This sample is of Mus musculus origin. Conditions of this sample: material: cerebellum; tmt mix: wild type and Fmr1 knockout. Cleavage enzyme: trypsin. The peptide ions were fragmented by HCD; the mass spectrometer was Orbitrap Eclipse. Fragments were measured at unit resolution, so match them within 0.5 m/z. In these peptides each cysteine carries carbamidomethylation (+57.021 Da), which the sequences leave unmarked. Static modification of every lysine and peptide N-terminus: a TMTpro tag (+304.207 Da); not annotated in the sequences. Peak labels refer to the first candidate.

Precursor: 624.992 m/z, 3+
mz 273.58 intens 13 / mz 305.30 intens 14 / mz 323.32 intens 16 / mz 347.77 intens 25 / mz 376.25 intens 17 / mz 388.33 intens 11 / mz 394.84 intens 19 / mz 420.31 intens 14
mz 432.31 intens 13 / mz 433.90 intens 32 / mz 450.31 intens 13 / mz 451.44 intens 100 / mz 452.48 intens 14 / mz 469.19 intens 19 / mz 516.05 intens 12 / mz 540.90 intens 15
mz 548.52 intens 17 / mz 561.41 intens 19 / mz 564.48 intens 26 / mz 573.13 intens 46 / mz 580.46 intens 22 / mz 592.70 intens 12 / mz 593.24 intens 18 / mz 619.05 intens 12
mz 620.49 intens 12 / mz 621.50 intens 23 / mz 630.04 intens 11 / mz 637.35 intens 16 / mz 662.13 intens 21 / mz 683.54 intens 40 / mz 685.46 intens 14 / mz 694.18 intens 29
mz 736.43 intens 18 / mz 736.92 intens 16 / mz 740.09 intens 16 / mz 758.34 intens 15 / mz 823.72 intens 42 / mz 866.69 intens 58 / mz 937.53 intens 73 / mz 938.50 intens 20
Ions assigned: y1 at 451.44 | y2 at 564.48 | y3 at 621.50 | y4 at 736.43 | y5 at 823.72 | b1 at 420.31 | b2 at 580.46 | b3 at 637.35 | b6 at 866.69 | b6(2+) at 433.90 | b7 at 937.53 | y6(2+) or b7(2+) at 469.19 | y1 13C at 452.48 | b7 13C at 938.50
Rank 1: DCGGGDALSN(+0.98)GIK
Reliability: 99%
Mods: deamidation on N10; Molecular formula: C65[13C]14H131N17[15N]4O28S; Matched intensity: 50%; Bond coverage: 10 of 12; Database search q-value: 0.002; From protein: Oxysterol-binding protein-related protein 1 (Osbpl1a, Q91XL9); Species: Mus musculus; Order not fixed by the main ion series: G4-D6